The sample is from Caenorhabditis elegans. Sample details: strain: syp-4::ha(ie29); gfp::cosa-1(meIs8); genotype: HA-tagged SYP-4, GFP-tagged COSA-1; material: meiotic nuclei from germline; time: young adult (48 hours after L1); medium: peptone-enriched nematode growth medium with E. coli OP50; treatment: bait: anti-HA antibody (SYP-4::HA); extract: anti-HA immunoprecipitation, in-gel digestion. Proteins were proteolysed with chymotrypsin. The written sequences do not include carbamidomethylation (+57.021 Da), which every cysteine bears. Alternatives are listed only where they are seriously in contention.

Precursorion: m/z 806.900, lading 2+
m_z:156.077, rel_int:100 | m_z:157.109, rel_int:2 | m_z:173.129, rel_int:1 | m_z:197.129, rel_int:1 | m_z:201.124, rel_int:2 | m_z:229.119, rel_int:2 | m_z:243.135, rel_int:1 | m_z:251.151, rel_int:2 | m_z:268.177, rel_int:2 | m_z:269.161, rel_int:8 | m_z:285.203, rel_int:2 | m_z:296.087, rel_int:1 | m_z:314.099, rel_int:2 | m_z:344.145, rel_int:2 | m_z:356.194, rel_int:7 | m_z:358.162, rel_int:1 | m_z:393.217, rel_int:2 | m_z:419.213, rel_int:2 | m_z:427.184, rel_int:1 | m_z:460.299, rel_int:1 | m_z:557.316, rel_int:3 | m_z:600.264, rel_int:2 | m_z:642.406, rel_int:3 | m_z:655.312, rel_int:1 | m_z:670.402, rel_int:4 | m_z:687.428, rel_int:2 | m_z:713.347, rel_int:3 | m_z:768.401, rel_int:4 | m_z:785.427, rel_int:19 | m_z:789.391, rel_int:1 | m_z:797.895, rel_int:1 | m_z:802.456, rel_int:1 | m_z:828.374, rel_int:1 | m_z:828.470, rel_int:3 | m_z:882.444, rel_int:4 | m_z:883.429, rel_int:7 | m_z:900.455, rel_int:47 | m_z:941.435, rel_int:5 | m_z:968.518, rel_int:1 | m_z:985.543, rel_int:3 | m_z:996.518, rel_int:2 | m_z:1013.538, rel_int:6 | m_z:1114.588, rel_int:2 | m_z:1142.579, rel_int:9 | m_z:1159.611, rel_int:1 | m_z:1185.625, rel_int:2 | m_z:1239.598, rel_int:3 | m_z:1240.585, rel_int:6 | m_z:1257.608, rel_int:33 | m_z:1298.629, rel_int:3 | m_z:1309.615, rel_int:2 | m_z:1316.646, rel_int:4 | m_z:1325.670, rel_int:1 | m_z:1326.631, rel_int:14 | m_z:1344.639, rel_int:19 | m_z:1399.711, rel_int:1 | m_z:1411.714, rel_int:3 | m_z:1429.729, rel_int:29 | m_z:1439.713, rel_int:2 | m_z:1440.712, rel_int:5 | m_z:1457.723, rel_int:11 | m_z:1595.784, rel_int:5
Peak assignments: {"y1 +H": 156.077, "y2 +I": 269.161, "y3 +S": 356.194, "y5 +ED": 600.264, "y6 +I": 713.347, "y7 +D": 828.374, "b2 +RK": 285.203, "b5 +GTN": 557.316, "b6 +I": 670.402, "b7 +D": 785.427, "b7++": 393.217, "b8 +D": 900.455, "b9 +I": 1013.538, "b10 +E": 1142.579, "b11 +D": 1257.608, "b12 +S": 1344.639, "b13 +I": 1457.723, "y2-H2O": 251.151, "b2-NH3": 268.177, "b7-NH3": 768.401, "b8-H2O": 882.444, "b8-NH3": 883.429, "b9-NH3": 996.518, "b11-H2O": 1239.598, "b11-NH3": 1240.585, "b12-H2O": 1326.631, "b13-H2O": 1439.713, "a6": 642.406, "a9": 985.543, "a10": 1114.588, "a12": 1316.646, "a13": 1429.729, "parent-H2O++": 797.895, "int(SI-CO)": 173.129, "int(SI)": 201.124, "int(ID)": 229.119, "int(IE)": 243.135, "int(IDD)": 344.145, "int(DIE)": 358.162}
First choice: RKGTNIDDIEDSIH (confidence 99%)
Modifications: none
Molecular formula: C66H109N21O26
Calculated mass: 1611.7853 Da
Protein match: Ribosome biogenesis protein NOP53 (Y39B6A.33, Q9NEU5)
Protein's organism: Caenorhabditis elegans
Precursor neutral mass: 1611.785 Da